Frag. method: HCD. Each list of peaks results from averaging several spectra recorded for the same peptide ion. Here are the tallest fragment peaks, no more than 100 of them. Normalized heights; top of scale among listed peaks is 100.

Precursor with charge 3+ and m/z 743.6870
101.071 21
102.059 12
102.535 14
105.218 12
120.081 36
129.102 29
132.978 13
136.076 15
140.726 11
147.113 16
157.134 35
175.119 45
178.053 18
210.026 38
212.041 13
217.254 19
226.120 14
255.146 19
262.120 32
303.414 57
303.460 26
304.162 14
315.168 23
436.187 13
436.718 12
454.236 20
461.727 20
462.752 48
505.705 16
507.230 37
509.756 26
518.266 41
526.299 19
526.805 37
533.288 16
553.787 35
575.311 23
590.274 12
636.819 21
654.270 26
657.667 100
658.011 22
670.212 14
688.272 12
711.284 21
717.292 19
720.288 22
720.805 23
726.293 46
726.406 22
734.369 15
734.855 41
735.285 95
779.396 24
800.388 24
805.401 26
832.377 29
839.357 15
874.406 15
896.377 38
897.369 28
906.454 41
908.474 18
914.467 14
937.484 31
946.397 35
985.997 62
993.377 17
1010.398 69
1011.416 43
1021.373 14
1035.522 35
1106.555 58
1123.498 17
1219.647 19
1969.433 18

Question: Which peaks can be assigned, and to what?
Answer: y1 = 175.119, y4 = 507.230, y5 = 654.270, y7 = 839.357, y8 = 896.377, y9 = 1010.398, y9++ = 505.705, y10 = 1123.498, b8 = 779.396, b9++ = 454.236, b10 = 1035.522, b10++ = 518.266, b11 = 1106.555, b11++ = 553.787, b12 = 1219.647, y5-CH4SO = 590.274, y8-CH4SO = 832.377, y9-NH3 = 993.377, b10-NH3++ = 509.756, a2 = 157.134, immonium Q = 101.071, y8 M+1 = 897.369, y9 M+1 = 1011.416

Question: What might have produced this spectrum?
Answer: LAIAHSADQQALNGGQM[Oxidation]GW[Dioxidation]GR - 99%

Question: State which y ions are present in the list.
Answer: y1, y4, y5, y7, y8, y9 and y10.